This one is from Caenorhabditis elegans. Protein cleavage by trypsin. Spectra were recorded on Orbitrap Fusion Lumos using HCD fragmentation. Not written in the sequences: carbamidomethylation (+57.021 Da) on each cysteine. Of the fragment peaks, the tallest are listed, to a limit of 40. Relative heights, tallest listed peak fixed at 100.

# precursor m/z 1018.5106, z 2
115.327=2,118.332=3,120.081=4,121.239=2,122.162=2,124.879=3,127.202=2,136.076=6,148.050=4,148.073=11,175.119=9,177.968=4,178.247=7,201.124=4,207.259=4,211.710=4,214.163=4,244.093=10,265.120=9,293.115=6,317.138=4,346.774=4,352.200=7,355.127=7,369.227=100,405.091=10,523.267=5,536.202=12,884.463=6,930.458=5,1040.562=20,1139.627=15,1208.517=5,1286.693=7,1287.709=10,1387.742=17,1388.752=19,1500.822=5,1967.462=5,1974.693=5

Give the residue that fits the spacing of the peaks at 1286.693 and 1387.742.
The gap comes to 101.049. The residue that fits is threonine (T), residue mass 101.048.

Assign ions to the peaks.
369.227 [y3] | 1040.562 [y10] | 1388.752 [y13 isotope] | 1387.742 [y13] | 1139.627 [y11] | 536.202 [b4] | 244.093 [internal QD] | 175.119 [y1] | 265.120 [a2] | 1286.693 [y12] | 352.200 [y3-NH3] | 884.463 [y8] | 136.076 [Imm-Y] | 293.115 [b2] | 1500.822 [y14] | 120.081 [Imm-F]

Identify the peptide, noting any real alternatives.
- YEQDITFVGVVGMLDPPR (secure, 99%)

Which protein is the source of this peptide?
Calcium-transporting ATPase (sca-1, G5EEK8), residues 588 to 605.